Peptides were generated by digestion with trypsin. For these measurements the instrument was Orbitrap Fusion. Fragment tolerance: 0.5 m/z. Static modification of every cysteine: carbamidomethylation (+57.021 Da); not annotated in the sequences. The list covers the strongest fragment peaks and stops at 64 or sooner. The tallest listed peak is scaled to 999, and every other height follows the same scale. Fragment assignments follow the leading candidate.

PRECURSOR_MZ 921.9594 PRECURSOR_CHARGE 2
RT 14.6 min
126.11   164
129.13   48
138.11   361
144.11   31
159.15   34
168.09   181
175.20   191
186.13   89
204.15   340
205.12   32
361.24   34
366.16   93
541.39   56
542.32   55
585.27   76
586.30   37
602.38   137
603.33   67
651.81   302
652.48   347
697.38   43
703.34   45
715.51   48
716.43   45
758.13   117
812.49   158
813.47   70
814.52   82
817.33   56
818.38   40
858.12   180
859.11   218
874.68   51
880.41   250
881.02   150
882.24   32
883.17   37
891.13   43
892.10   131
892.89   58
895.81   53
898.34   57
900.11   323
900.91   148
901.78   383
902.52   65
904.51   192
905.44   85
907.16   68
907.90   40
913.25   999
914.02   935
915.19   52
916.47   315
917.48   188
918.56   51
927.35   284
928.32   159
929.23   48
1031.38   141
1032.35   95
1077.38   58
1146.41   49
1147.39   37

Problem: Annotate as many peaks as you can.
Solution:
175.20	y1
361.24	y2
602.38	y5
703.34	y6
817.33	y7
916.47	y8
1031.38	y9
1146.41	y10
651.81	y11^2
758.13	y13^2
814.52	y14^2
858.12	y15^2
541.39	b5
697.38	b6
812.49	b7
927.35	b8
585.27	y5-NH3
913.25	prec-H2O^2
159.15	immonium W
586.30	y5-NH3 iso1
603.33	y5 iso1
813.47	b7 iso1
917.48	y8 iso1
928.32	b8 iso1
1032.35	y9 iso1
1147.39	y10 iso1

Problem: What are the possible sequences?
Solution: KSLPDRDDVNTPGSWR
Match probability: 0.99
Alternatives: none in contention

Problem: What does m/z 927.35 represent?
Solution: The ion at m/z 927.35 is b8, corresponding to the first 8 residues (KSLPDRDD), charge 1+.

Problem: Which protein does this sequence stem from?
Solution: Eukaryotic initiation factor 4B (eIF4B, Q7PLL3, Drosophila melanogaster), residues 211 to 226.

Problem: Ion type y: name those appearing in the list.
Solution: y1, y2, y5, y6, y7, y8, y9, y10, y11, y13, y14 and y15.

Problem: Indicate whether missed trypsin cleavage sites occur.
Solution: n = 2; after K1 and R6.